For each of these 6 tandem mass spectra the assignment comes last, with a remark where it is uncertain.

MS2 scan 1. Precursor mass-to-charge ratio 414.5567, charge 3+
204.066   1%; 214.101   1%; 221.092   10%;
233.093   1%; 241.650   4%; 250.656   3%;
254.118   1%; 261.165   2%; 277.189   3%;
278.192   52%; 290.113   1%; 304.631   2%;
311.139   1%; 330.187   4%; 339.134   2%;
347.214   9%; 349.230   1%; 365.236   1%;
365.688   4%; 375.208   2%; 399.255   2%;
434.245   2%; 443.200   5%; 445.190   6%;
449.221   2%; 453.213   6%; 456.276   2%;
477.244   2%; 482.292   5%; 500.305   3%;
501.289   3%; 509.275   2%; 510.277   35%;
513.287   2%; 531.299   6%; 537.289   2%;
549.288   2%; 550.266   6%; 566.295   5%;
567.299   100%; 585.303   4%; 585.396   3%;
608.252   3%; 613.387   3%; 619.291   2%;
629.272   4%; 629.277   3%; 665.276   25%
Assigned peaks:
m/z 278.192: y2 +PR[Label:13C(6)]
m/z 445.190: y3 +S[Phospho]
m/z 629.277: y5 +PS
m/z 399.255: b3 +R[Label:13C(6)]HV
m/z 500.305: b4 +T
m/z 250.656: b4^2
m/z 613.387: b5 +L
m/z 261.165: y2-NH3
m/z 347.214: y3-H3PO4
m/z 434.245: y4-H3PO4
m/z 531.299: y5-H3PO4
m/z 482.292: b4-H2O
m/z 241.650: b4-H2O^2
m/z 585.396: a5
Peptide matches:
  R[Label:13C(6)]HVTLPSS[Phospho]PR[Label:13C(6)] (prob. 0.98)
Theoretical neutral mass: 1240.6480 Da
Explained intensity: 29%
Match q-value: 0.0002
Source protein: E3 ubiquitin-protein ligase UBR4 (UBR4, Q5T4S7)

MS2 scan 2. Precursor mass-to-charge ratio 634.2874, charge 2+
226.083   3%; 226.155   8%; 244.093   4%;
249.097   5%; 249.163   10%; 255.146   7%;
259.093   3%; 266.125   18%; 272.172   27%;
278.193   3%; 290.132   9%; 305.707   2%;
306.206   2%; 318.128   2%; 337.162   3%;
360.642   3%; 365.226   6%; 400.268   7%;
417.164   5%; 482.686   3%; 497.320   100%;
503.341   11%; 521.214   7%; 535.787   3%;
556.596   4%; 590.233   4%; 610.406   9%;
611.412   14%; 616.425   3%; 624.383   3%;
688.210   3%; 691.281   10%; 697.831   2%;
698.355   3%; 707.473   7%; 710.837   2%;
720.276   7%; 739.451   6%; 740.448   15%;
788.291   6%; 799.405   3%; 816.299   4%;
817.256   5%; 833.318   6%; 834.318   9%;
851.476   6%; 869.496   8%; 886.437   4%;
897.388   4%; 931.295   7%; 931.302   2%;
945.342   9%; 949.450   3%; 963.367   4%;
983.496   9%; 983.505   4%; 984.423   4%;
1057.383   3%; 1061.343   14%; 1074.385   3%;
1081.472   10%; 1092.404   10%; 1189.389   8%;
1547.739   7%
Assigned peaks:
m/z 365.226: y3 +PSR[Label:13C(6)]
m/z 897.388: y7
m/z 984.423: y8 +S
m/z 1081.472: y9 +P
m/z 691.281: y5-H2O
m/z 698.355: y6-H3PO4
m/z 799.405: y7-H3PO4
m/z 886.437: y8-H3PO4
m/z 983.496: y9-H3PO4
Peptide matches:
  VSPSTSYT[Phospho]PSR[Label:13C(6)] (prob. 0.40)
  VSPSTS[Phospho]YTPSR[Label:13C(6)] (prob. 0.30)
  VSPST[Phospho]SYTPSR[Label:13C(6)] (prob. 0.10)
Source protein: Mini-chromosome maintenance complex-binding protein (MCMBP, Q9BTE3)

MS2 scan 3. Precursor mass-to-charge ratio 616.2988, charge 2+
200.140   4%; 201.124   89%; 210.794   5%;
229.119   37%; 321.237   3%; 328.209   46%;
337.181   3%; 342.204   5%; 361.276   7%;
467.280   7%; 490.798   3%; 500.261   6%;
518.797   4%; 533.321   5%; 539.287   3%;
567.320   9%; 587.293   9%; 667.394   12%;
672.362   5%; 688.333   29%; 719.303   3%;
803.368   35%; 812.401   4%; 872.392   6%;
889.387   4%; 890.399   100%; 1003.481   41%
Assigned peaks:
m/z 328.209: y2 +FR[Label:13C(6)]
m/z 500.261: y4 +GD
m/z 587.293: y5 +S
m/z 688.333: y6 +T
m/z 803.368: y7 +D
m/z 890.399: y8 +S
m/z 1003.481: y9 +I
m/z 229.119: b2 +DI
m/z 342.204: b3 +I
m/z 872.392: y8-H2O
m/z 201.124: a2
Peptide matches:
  DIISDTSGDFR[Label:13C(6)] (prob. 0.99)
Theoretical neutral mass: 1230.5824 Da
Explained intensity: 83%
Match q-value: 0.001

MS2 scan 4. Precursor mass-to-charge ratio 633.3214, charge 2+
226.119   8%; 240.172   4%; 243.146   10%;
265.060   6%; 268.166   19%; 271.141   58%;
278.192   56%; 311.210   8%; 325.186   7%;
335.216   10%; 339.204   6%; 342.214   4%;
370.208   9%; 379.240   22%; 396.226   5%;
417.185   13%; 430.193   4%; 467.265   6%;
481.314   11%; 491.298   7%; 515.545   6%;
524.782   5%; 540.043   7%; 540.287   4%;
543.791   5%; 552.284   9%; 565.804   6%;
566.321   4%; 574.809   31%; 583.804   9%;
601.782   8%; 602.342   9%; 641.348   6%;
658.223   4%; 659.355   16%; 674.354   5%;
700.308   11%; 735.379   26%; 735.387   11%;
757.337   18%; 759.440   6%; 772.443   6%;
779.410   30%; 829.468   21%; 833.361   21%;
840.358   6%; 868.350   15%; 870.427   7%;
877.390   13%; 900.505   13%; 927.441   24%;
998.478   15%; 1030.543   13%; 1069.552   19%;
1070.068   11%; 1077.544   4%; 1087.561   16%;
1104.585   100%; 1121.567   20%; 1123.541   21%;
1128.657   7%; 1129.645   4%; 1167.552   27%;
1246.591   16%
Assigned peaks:
m/z 278.192: y2 +PR[Label:13C(6)]
m/z 379.240: y3 +T
m/z 700.308: y6 +PGS[Phospho]
m/z 757.337: y7 +G
m/z 870.427: y8 +L
m/z 927.441: y9 +G
m/z 998.478: y10 +A
m/z 268.166: b3 +GPL
m/z 339.204: b4 +A
m/z 396.226: b5 +G
m/z 602.342: y6-H3PO4
m/z 659.355: y7-H3PO4
m/z 772.443: y8-H3PO4
m/z 829.468: y9-H3PO4
m/z 900.505: y10-H3PO4
m/z 491.298: b6-H2O
m/z 240.172: a3
m/z 311.210: a4
m/z 325.186: int GLGP
Peptide matches:
  GPLAGLGPGS[Phospho]TPR[Label:13C(6)] (prob. 0.60)
  GPLAGLGPGST[Phospho]PR[Label:13C(6)] (prob. 0.35)
Source protein: Nuclear pore complex protein Nup133 (NUP133, Q8WUM0)

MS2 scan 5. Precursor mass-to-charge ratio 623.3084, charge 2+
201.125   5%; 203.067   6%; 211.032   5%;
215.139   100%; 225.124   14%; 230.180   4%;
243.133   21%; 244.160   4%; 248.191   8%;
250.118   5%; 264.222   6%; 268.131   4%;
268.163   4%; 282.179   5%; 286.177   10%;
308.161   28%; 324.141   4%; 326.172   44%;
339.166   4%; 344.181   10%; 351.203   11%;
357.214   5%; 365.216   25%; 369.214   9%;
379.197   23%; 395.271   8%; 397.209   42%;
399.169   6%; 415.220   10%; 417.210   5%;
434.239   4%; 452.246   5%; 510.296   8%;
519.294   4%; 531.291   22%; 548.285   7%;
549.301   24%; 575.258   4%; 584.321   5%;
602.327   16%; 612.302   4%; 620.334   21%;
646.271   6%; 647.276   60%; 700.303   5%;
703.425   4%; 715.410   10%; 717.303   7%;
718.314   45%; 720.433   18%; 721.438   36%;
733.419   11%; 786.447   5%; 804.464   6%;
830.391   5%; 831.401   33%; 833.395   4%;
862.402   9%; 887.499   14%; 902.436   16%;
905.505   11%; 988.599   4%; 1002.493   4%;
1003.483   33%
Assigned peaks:
m/z 282.179: y2 +MK[Label:2H(4)]
m/z 647.276: y5 +PST[Phospho]
m/z 324.141: y5^2
m/z 718.314: y6 +A
m/z 831.401: y7 +L
m/z 902.436: y8 +A
m/z 1003.483: y9 +T
m/z 243.133: b2 +EI
m/z 344.181: b3 +T
m/z 415.220: b4 +A
m/z 365.216: y3-H3PO4
m/z 452.246: y4-H3PO4
m/z 549.301: y5-H3PO4
m/z 620.334: y6-H3PO4
m/z 700.303: y6-H2O
m/z 733.419: y7-H3PO4
m/z 804.464: y8-H3PO4
m/z 905.505: y9-H3PO4
m/z 225.124: b2-H2O
m/z 326.172: b3-H2O
m/z 397.209: b4-H2O
m/z 510.296: b5-H2O
m/z 215.139: a2
m/z 268.163: int ITA-H2O
m/z 286.177: int ITA
m/z 357.214: int TALA
m/z 369.214: int LAPS
Peptide matches:
  EITALAPST[Phospho]MK[Label:2H(4)] (prob. 0.70)
  EITALAPS[Phospho]TMK[Label:2H(4)] (prob. 0.30)

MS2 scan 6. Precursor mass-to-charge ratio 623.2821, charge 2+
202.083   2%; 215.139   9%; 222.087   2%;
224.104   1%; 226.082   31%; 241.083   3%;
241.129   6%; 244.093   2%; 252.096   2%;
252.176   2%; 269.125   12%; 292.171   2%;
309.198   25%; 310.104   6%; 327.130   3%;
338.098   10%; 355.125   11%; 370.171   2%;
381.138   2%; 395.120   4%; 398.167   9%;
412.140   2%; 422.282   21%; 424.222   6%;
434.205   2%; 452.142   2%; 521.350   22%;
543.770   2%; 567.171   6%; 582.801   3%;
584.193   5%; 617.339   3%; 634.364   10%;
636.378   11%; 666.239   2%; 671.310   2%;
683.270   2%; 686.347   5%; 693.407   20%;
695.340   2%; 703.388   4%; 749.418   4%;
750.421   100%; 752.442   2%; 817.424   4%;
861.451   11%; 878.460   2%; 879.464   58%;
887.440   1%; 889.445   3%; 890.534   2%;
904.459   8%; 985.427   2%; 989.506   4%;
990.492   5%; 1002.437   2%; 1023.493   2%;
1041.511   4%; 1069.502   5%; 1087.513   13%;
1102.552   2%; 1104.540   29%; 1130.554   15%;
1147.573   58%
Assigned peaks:
m/z 252.176: y2 +AR[Label:13C(6)]
m/z 309.198: y3 +G
m/z 422.282: y4 +L
m/z 521.350: y5 +V
m/z 636.378: y6 +D
m/z 750.421: y8 +GG
m/z 879.464: y9 +E
m/z 292.171: y3-NH3
m/z 861.451: y9-H2O
m/z 989.506: y10-H2O
m/z 990.492: y10-NH3
m/z 269.125: b3-H3PO4
m/z 398.167: b4-H3PO4
m/z 226.082: int EGG-H2O
m/z 244.093: int EGG
Peptide matches:
  AS[Phospho]QEGGDVLGAR[Label:13C(6)] (prob. 0.99)
Theoretical neutral mass: 1244.5494 Da
Explained intensity: 51%
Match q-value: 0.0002
Source protein: Low density lipoprotein receptor adapter protein 1 (LDLRAP1, Q5SW96)

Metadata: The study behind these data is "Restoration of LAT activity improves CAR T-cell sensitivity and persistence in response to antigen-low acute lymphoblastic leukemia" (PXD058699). The analysed material came from Homo sapiens. Enzyme: trypsin. Measured on Q Exactive HF-X. The peak lists were processed by MaxQuant, which moves fragments of known charge to their 1+ m/z.